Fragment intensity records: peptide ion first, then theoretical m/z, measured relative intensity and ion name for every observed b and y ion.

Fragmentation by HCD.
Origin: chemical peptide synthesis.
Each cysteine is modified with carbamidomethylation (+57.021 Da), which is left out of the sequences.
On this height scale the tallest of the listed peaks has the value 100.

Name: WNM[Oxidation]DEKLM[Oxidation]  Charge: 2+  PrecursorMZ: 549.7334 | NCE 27
166.053 100 y1
279.137 26 y2
301.130 26 b2
399.672 14 y6^2
407.232 25 y3
448.165 11 b3
456.694 19 y7^2
536.275 27 y4
651.302 42 y5
798.337 74 y6
820.329 3 b6
912.380 60 y7
933.413 12 b7

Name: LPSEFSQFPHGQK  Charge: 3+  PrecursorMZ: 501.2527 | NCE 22
147.113 4 y1
211.144 31 b2
283.656 15 y5^2
332.193 8 y3
357.190 4 y6^2
427.219 8 b4
464.735 15 y8^2
469.252 8 y4
538.270 35 y9^2
566.305 42 y5
602.791 12 y10^2
646.307 100 y11^2
678.323 8 b12^2
694.833 88 y12^2
713.373 12 y6
789.378 12 b7

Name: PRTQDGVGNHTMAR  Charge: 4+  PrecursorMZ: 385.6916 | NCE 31
127.584 3 b2^2
175.119 38 y1
178.108 5 b3^2
242.137 11 b4^2
246.156 18 y2
254.161 48 b2
299.651 31 b5^2
308.155 40 y5^2
328.162 9 b6^2
355.209 13 b3
365.177 10 y6^2
377.197 54 y3
393.687 52 y7^2
443.222 14 y8^2
463.228 20 b9^2
471.732 23 y9^2
478.244 100 y4
481.569 5 y13^3
483.267 20 b4
529.246 11 y10^2
582.281 3 b11^2
615.303 28 y5
655.316 48 b6
729.346 4 y6
786.368 27 y7
811.406 10 b8
925.449 2 b9
942.457 2 y9

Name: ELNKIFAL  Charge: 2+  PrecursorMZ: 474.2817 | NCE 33
132.102 100 y1
203.139 53 y2
350.207 6 y3
485.272 9 b4
591.386 8 y5
598.356 14 b5
705.429 18 y6
745.424 10 b6
816.461 6 b7

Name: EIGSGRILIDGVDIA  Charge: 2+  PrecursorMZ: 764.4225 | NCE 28
203.139 31 y2
243.134 19 b2
300.155 6 b3
318.166 9 y3
417.234 3 y4
474.256 1 y5
527.798 2 b10^2
556.309 8 b11^2
589.283 19 y6
600.310 10 b6
605.843 5 b12^2
643.359 3 y13^2
663.357 56 b13^2
702.367 19 y7
713.394 13 b7
719.899 10 b14^2
815.451 3 y8
826.478 38 b8
939.562 100 b9
1054.589 16 b10
1111.611 19 b11
1141.658 5 y11
1210.679 27 b12
1228.690 3 y12
1285.711 21 y13
1325.706 99 b13

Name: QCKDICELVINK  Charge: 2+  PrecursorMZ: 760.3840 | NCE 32
147.113 25 y1
261.156 100 y2
289.096 13 b2
358.221 1 y6^2
374.240 62 y3
403.170 17 b6^2
417.191 1 b3
467.691 5 b7^2
473.308 21 y4
524.234 11 b8^2
532.218 4 b4
573.768 3 b9^2
586.392 10 y5
616.339 10 y10^2
645.302 6 b5
687.331 2 b11^2
696.355 12 y11^2
805.333 2 b6
875.466 23 y7
934.376 6 b7
988.550 11 y8
1047.460 6 b8
1103.577 19 y9
1146.528 8 b9
1231.672 13 y10
1259.612 2 b10
1373.655 1 b11

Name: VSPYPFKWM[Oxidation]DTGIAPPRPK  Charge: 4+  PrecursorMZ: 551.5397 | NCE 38
147.113 5 y1
187.108 16 b2
244.166 3 y2
249.163 2 y4^2
297.690 27 y5^2
333.208 5 y6^2
400.267 5 y3
497.319 58 y4
594.372 100 y5
665.409 40 y6
692.856 2 y12^2
756.903 3 y13^2
778.493 3 y7
830.437 3 y14^2
835.515 12 y8
878.964 5 y15^2
936.562 7 y9
1051.589 5 y10
1198.625 2 y11
1384.704 1 y12

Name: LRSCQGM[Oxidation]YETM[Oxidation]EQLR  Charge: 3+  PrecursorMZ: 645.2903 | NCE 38
175.119 42 y1
270.192 12 b2
288.203 20 y2
323.160 7 b5^2
346.673 1 y5^2
351.671 19 b6^2
357.224 6 b3
397.197 2 y6^2
416.262 33 y3
425.189 7 b7^2
461.719 6 y7^2
517.255 16 b4
545.304 48 y4
692.340 27 y5
702.335 100 b6
793.387 51 y6
849.371 53 b7
922.430 22 y7
1012.434 7 b8
1085.493 13 y8
1141.476 4 b9

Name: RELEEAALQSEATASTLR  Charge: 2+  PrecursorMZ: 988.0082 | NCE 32
175.119 100 y1
286.151 18 b2
288.203 15 y2
389.251 6 y3
399.235 8 b3
476.283 13 y4
520.772 8 b9^2
528.278 44 b4
547.320 12 y5
564.288 6 b10^2
628.810 6 b11^2
648.367 9 y6
657.320 53 b5
664.328 8 b12^2
714.852 9 b13^2
719.405 62 y7
728.357 22 b6
799.394 37 b7
848.447 11 y8
912.479 41 b8
935.479 32 y9
1040.537 49 b9
1063.538 29 y10
1127.569 10 b10
1176.622 28 y11
1247.659 30 y12
1256.612 40 b11
1318.696 63 y13
1327.649 20 b12
1428.697 11 b13
1447.739 40 y14
1499.734 15 b14
1576.781 14 y15
1586.766 10 b15
1687.813 9 b16
1689.865 23 y16
1800.897 20 b17
1818.908 23 y17

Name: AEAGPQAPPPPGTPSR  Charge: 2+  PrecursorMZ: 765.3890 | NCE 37
175.119 1 y1
201.087 3 b2
272.124 2 b3
329.146 2 b4
359.204 4 y3
404.719 7 y8^2
426.198 2 b5
453.246 9 y9^2
517.273 1 y5
554.257 3 b6
614.326 6 y6
625.294 3 b7
711.378 13 y7
808.431 19 y8
905.484 100 y9
976.521 12 y10
1104.580 1 y11
1201.632 2 y12

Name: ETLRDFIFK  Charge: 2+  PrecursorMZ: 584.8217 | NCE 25
147.113 48 y1
231.098 1 b2
294.181 74 y2
381.693 2 b6^2
407.265 5 y3
438.235 3 b7^2
469.777 2 y7^2
500.283 3 b4
511.769 2 b8^2
520.300 21 y8^2
554.334 26 y4
615.310 32 b5
669.361 5 y5
762.378 15 b6
825.462 1 y6
875.462 100 b7
938.546 2 y7
1022.531 70 b8

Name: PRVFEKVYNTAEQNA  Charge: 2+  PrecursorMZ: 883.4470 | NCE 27
204.098 14 y2
254.161 11 b2
332.156 30 y3
353.230 4 b3
461.199 13 y4
500.298 14 b4
510.287 3 b8^2
532.236 5 y5
617.833 4 b10^2
629.341 29 b5
633.284 9 y6
653.351 14 b11^2
717.872 49 b12^2
747.327 9 y7
757.436 28 b6
781.902 99 b13^2
834.921 5 y14^2
838.923 100 b14^2
856.504 58 b7
910.390 17 y8
1009.458 6 y9
1019.567 32 b8
1133.610 24 b9
1137.553 8 y10
1234.658 12 b10
1305.695 30 b11
1434.738 42 b12
1562.796 8 b13

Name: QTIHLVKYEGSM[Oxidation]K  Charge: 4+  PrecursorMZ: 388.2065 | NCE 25
147.113 15 y1
294.148 8 y2
357.523 8 y9^3
365.657 11 y6^2
381.180 12 y3
403.210 100 y10^3
429.705 34 y7^2
438.202 41 y4
440.904 77 y11^3
468.571 17 b12^3
474.587 39 y12^3
479.239 30 y8^2
535.781 51 y9^2
567.244 23 y5
604.311 34 y10^2
692.409 3 b6
730.308 32 y6
858.403 9 y7
957.471 3 y8